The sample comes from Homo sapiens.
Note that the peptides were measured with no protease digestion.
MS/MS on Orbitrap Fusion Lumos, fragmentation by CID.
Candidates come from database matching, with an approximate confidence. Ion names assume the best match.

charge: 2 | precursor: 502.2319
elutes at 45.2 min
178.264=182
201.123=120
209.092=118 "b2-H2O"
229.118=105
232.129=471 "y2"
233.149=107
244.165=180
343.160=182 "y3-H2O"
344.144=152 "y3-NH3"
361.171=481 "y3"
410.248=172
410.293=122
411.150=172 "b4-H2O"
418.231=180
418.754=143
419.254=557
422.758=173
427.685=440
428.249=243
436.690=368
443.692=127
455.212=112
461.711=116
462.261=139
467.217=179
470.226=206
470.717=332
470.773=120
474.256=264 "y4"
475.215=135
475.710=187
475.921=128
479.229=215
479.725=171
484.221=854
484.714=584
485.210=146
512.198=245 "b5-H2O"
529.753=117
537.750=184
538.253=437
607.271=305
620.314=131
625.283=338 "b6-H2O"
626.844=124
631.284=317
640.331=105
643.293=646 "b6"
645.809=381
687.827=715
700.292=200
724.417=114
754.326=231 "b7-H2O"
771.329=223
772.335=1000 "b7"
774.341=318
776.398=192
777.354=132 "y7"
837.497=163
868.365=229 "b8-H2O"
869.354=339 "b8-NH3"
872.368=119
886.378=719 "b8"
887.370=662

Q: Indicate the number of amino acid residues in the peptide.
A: Length: 9 residues.

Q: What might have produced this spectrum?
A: EPSDTIENV
Match confidence: high
Other contenders: none close

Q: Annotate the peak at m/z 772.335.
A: You are looking at b7 at m/z 772.335, which corresponds to the first 7 residues (EPSDTIE), charge 1+.

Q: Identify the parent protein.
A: Ubiquitin-ribosomal protein eL40 fusion protein (UBA52, P62987), residues 18 to 26; it is shared, with other genes numbering 3.

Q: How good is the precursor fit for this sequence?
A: Calculated m/z: 502.2326; error: -1.3 ppm.

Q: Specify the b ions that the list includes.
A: b6, b7 and b8.